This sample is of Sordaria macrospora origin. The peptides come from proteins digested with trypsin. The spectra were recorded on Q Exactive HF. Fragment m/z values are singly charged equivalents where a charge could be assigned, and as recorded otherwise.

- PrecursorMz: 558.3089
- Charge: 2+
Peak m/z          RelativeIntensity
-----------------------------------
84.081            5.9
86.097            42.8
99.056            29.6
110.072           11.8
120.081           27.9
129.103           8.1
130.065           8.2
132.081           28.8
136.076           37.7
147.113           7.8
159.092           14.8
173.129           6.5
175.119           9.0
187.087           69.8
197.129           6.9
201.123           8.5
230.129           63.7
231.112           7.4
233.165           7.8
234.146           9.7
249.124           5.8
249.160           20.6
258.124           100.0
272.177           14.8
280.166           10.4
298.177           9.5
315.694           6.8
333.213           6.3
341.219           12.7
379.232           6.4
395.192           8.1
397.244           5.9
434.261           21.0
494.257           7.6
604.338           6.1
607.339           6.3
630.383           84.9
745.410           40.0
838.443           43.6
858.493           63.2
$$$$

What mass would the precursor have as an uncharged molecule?
1114.603 Da, the result of (m/z minus 1.00728) times 2.

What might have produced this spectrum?
1. AWLDPVTVSK [99%]

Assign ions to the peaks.
- 147.113: y1
- 234.146: y2
- 333.213: y3
- 434.261: y4
- 630.383: y6
- 315.694: y6(2+)
- 745.410: y7
- 858.493: y8
- 258.124: b2
- 129.103: y1-H2O
- 230.129: a2
- 173.129: internal-VT-CO
- 197.129: internal-PV
- 201.123: internal-VT
- 280.166: internal-PVT-H2O
- 298.177: internal-PVT
- 397.244: internal-PVTV
- 84.081: immonium K-NH3
- 86.097: immonium L/I
- 159.092: immonium W